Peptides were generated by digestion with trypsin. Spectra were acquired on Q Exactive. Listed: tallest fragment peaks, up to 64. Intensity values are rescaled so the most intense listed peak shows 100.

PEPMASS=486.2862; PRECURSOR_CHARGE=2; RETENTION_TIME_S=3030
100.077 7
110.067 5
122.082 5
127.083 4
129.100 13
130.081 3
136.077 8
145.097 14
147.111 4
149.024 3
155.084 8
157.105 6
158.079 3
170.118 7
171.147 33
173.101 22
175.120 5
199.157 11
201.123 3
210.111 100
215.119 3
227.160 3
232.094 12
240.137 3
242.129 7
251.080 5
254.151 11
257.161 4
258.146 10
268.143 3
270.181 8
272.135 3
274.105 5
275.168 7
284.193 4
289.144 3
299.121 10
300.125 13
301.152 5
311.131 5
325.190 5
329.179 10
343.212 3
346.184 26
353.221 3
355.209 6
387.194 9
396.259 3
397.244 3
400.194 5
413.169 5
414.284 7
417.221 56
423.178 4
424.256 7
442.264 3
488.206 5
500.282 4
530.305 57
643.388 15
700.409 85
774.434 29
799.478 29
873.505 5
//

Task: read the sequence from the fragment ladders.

The precursor sits at m/z 486.2862 with charge 2+, so the neutral mass is 970.558 Da.

y-ion series, C-terminus onward, starting at 19.018 (water plus a proton):
y1 175.120: +156.102 = R
y? 346.184: +171.064 = possibly G + N
y? 417.221: +71.037 = A
y? 530.305: +113.084 = L/I
y? 643.388: +113.083 = L/I
y? 700.409: +57.021 = G
y? 799.478: +99.069 = V
What remains between the final y ion and the whole peptide (MH+)? 172.09 = possibly A + T

Here is the b series, read from the N-terminus and starting from a proton (1.007):
b? 329.179: +328.172 = an unassigned stretch
b? 442.264: +113.085 = L/I

That gives {172.09}VGLLA{171.064}R; these steps do not settle the rest. I and L are not distinguished.

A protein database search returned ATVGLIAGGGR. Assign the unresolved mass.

AT accounts for the 172.09 gap (calc. 172.085).
GGG accounts for the 171.064 gap (calc. 171.064).
The peptide's calculated mass is 970.556 Da.

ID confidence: very strong, 99%
Assigned peaks:
a2: 145.097
b2-H2O: 155.084
y1: 175.120
internal TV: 201.123
b3-H2O: 254.151
internal TVG: 258.146
internal VGL: 270.181
y3-NH3: 272.135
b4: 329.179
y4: 346.184
y5-NH3: 400.194
y5: 417.221
b5-H2O: 424.256
b5: 442.264
y6: 530.305
y7: 643.388
y8: 700.409
y9: 799.478